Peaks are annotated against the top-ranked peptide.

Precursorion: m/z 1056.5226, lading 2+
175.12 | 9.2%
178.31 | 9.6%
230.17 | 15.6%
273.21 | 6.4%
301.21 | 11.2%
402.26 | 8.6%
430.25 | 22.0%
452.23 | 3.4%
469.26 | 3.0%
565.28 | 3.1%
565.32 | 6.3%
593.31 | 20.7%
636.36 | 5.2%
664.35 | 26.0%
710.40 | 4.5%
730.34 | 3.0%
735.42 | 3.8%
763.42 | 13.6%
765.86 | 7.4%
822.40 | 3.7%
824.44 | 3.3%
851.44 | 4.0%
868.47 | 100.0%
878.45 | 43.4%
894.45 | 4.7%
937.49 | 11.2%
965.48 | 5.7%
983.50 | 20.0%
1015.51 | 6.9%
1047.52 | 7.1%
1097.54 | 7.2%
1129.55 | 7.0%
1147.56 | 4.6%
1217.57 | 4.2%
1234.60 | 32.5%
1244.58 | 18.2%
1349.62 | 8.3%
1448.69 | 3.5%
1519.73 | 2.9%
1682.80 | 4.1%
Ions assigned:
| m/z | ion |
|---|---|
| 175.12 | y1 +R |
| 469.26 | y3 +FF |
| 710.40 | y6 +GAL |
| 868.47 | y8 +GT |
| 983.50 | y9 +N[Deamidated] |
| 1097.54 | y10 +N |
| 1234.60 | y11 +H |
| 1349.62 | y12 +D |
| 1448.69 | y13 +V |
| 1519.73 | y14 +A |
| 1682.80 | y15 +Y |
| 301.21 | b1 +[TMT6plex]-A |
| 430.25 | b2 +E |
| 593.31 | b3 +Y |
| 664.35 | b4 +A |
| 763.42 | b5 +V |
| 878.45 | b6 +D |
| 1015.51 | b7 +H |
| 1129.55 | b8 +N |
| 565.28 | b8(2+) |
| 1244.58 | b9 +N[Deamidated] |
| 730.34 | b12(2+) +GTG |
| 765.86 | b13(2+) +A |
| 822.40 | b14(2+) +L |
| 452.23 | y3-NH3 |
| 636.36 | y5-NH3 |
| 851.44 | y8-NH3 |
| 965.48 | y9-H2O |
| 1217.57 | y11-NH3 |
| 273.21 | a1 |
| 402.26 | a2 |
| 565.32 | a3 |
| 735.42 | a5 |
| 1047.52 | prec-H2O(2+) |
| 230.17 | whole tag |
ID: [TMT6plex]-AEYAVDHNN[Deamidated]GTGALFFR (99%)
Modified residues: a TMT 6/10/11-plex tag on the N-terminus and deamidation on N9
Theoretical neutral mass: 2111.0275 Da
Matched intensity: 93%
Cleavages seen: 14 of 16
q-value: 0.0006
Measured neutral mass: 2111.031 Da

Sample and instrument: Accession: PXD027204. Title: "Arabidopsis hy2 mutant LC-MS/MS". Organism: Arabidopsis thaliana. The study asks how the phytochromobilin synthase gene HY2 takes part in the salt stress response of Arabidopsis. Seedlings of wild type (Col-4) and the hy2 mutant were treated with 200 mM NaCl or water (mock) for 5 h. Proteins were compared by TMT6-labelled quantitative proteomics with peptide pre-fractionation. The sample: strain: Col-4; material: seedlings; genotype: wild type; medium: half-strength Murashige and Skoog, 1% sucrose, agar; fraction: 5. Enzyme: trypsin. Spectra from Orbitrap Fusion Lumos, fragmentation method HCD.